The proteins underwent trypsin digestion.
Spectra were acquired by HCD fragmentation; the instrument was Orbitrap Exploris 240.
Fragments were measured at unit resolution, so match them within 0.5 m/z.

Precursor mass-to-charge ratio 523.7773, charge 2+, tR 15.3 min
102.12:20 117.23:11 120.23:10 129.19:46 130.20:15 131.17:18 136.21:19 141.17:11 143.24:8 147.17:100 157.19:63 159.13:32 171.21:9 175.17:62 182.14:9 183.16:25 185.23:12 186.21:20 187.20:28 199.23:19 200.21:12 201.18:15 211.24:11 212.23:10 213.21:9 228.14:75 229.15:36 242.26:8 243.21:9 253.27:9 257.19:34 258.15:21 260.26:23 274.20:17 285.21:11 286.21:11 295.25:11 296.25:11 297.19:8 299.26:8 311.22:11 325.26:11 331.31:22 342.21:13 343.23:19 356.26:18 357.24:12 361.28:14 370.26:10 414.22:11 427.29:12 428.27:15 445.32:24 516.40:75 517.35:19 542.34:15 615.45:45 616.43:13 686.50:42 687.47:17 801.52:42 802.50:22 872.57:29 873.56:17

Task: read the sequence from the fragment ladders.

Since the precursor at m/z 523.7773 has charge 2+, its neutral mass is 1045.540 Da.

From the C-terminus, the y series, with water plus one proton (19.018) as its origin:
y2 260.26: +241.24 = a gap that could be K/Q + L/I
y3 331.31: +71.05 = A
y4 445.32: +114.01 = N
y5 516.40: +71.08 = A
y6 615.45: +99.05 = V
y7 686.50: +71.05 = A
y8 801.52: +115.02 = D
y9 872.57: +71.05 = A
Last y -> MH+ (whole peptide): 173.98 = a gap that could be A + C, or S + S

b ladder from the N-terminus, baseline proton = 1.007:
b2 175.17: +174.16 = a gap that could be A + C, or S + S
b ion 361.28: +186.11 = a gap that could be W, or A + D, or E + G, or S + V

Together the steps give (174.16 Da)ADAVANA(241.24 Da), with each open stretch written as its mass.

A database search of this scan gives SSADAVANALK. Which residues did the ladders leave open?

SS accounts for the 174.16 gap (calc. 174.064).
LK accounts for the 241.24 gap (calc. 241.179).
Calculated mass 1045.540 Da; observed 1045.540 Da.

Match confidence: 0.99
Matched peaks: y1-18 = 129.19, y1 or a2 = 147.17, b2-18 = 157.19, b2 = 175.17, b3-18 = 228.14, y2-18 = 242.26, y2-17 = 243.21, y2 = 260.26, y3 = 331.31, b4-18 = 343.23, b4 = 361.28, b5-18 = 414.22, y4-18 = 427.29, y4 = 445.32, y5 = 516.40, y5 iso1 = 517.35, y6 = 615.45, y6 iso1 = 616.43, y7 = 686.50, y7 iso1 = 687.47, y8 = 801.52, y8 iso1 = 802.50, y9 = 872.57, y9 iso1 = 873.56